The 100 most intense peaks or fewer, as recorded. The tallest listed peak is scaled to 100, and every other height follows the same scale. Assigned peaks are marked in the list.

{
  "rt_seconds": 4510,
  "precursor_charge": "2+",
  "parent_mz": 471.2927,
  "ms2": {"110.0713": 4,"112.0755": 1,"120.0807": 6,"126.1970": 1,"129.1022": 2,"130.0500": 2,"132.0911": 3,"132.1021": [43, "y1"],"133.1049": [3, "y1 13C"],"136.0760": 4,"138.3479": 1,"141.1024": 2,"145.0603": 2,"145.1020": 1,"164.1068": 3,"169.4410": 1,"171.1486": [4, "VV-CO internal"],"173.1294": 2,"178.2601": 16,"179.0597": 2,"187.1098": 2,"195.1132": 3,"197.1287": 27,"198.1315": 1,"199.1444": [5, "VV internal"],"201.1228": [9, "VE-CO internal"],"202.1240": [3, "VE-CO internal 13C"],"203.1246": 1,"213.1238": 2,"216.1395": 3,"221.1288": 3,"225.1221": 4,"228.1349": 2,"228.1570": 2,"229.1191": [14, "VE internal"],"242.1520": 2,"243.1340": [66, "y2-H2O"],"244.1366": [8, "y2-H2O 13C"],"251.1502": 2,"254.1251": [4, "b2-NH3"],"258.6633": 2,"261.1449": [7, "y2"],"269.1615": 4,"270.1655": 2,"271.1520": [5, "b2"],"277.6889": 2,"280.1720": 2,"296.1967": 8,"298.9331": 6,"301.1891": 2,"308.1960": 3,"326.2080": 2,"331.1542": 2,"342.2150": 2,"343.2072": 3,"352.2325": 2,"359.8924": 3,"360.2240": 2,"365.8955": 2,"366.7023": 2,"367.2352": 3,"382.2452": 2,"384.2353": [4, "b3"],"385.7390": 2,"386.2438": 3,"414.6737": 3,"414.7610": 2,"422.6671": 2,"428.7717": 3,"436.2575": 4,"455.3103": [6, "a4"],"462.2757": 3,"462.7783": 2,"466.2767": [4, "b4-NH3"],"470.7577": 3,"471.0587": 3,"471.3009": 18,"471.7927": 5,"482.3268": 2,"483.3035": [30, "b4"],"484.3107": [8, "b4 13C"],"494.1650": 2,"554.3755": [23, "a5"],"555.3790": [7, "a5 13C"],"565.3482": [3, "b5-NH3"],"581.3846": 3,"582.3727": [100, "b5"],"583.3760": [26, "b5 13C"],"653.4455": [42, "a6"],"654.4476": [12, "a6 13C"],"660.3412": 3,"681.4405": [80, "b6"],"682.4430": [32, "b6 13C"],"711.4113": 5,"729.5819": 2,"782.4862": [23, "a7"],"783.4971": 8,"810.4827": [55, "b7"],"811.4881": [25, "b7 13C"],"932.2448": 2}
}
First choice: NRLVVVEL (almost certain)
PTMs: none; Molecular formula: C42H76N12O12; Calculated mass: 940.5706 Da; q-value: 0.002; From protein: E3 ubiquitin-protein ligase HECTD1 (HECTD1, Q9ULT8); Species: Homo sapiens; Measured neutral mass: 940.571 Da

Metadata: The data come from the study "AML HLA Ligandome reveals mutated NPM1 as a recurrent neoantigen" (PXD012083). Sampled organism(s): Homo sapiens. The sample: clinical group: acute myeloid leukemia; extract: HLA-bound peptides (immunoprecipitation). Prep note: protease digestion skipped. Which fragmentation method? HCD.